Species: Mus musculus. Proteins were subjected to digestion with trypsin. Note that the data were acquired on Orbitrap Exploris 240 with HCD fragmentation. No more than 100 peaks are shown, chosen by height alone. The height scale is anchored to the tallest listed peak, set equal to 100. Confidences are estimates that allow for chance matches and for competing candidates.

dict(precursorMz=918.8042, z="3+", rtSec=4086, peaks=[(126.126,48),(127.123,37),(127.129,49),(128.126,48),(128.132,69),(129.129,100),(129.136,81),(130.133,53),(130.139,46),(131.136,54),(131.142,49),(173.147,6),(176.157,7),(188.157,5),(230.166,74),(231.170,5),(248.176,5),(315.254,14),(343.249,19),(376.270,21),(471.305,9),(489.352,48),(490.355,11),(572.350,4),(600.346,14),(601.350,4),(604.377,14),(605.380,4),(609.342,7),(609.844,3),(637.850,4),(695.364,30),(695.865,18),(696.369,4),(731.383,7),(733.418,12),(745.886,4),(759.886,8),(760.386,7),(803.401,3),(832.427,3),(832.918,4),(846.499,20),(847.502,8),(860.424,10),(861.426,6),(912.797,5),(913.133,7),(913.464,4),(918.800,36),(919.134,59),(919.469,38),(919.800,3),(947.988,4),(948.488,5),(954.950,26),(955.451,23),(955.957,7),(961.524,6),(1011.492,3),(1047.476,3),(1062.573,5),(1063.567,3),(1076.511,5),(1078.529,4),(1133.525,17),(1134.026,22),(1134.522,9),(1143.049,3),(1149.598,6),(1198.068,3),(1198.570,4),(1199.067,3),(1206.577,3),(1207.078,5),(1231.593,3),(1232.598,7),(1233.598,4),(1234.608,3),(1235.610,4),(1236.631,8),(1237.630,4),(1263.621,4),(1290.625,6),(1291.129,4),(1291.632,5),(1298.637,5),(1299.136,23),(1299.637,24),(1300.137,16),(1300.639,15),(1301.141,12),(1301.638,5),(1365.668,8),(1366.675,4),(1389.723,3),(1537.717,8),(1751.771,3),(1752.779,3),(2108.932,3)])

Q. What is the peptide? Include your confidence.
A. (+229.16)-IQEMEK(+229.16)GDESSTDLEDLK(+229.16)
Chance of being right: 99%

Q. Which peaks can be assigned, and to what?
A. reporter ion (126.126), reporter ion (127.123), reporter ion (127.129), reporter ion (128.126), reporter ion (128.132), reporter ion (129.129), reporter ion (129.136), reporter ion (130.133), reporter ion (130.139), reporter ion (131.136), reporter ion (131.142), whole tag (230.166), whole tag iso1 (231.170), a1 (315.254), b1 (343.249), y1 (376.270), b2 (471.305), y2 (489.352), y2 iso1 (490.355), a3 (572.350), b3 (600.346), b3 iso1 (601.350), y3 (604.377), y3 iso1 (605.380), b6^2+ (609.342), b6^2+ iso1 (609.844), b7^2+ (637.850), b8^2+ (695.364), b8^2+ iso1 (695.865), b8^2+ iso2 (696.369), b4 (731.383), y4 (733.418), b9^2+ (759.886), b9^2+ iso1 (760.386), b10^2+ (803.401), a5 (832.427), y5 (846.499), y5 iso1 (847.502), b5 (860.424), b5 iso1 (861.426), precursor-H2O^3+ (912.797), precursor-H2O^3+ iso1 (913.133), precursor-H2O^3+ iso2 (913.464), precursor^3+ (918.800), precursor^3+ iso1 (919.134), precursor^3+ iso2 (919.469), precursor^3+ iso3 (919.800), y13^2+ (947.988), y13^2+ iso1 (948.488), b13^2+ (954.950), b13^2+ iso1 (955.451), b13^2+ iso2 (955.957), y6 (961.524), b14^2+ (1011.492), y7 (1062.573), b16^2+ (1133.525), b16^2+ iso1 (1134.026), b16^2+ iso2 (1134.522), y8 (1149.598), y17-NH3^2+ (1198.068), y17-NH3^2+ iso1 (1198.570), y17-NH3^2+ iso2 (1199.067), y17^2+ (1206.577), y17^2+ iso1 (1207.078), y9 (1236.631), y9 iso1 (1237.630), y10 (1365.668), y10 iso1 (1366.675), b8 (1389.723), y12 (1537.717)

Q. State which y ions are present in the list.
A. y1, y2, y3, y4, y5, y6, y7, y8, y9, y10, y12, y13 and y17.

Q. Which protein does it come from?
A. Protein spire homolog 1 (Spire1, Q52KF3), residues 90 to 107.

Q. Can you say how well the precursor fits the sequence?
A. Computed m/z 918.8156, giving -12.4 ppm error.

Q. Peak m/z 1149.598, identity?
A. The annotation at m/z 1149.598 is y8, which stands for the last 8 residues (STDLEDLK), charge 1+.